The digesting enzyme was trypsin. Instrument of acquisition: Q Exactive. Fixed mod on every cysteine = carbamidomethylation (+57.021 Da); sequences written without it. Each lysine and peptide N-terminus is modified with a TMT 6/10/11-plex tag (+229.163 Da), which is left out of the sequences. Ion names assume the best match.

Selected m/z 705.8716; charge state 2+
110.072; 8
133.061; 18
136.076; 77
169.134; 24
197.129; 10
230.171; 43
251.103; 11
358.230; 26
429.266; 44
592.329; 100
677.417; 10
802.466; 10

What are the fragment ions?
133.061 y1
358.230 b1
429.266 b2
592.329 b3
802.466 b5
169.134 int. PV-CO
197.129 int. PV
136.076 imm(Y)
230.171 whole tag

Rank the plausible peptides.
QAYLPVVDYN
Estimated confidence: 98%

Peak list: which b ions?
b1, b2, b3 and b5.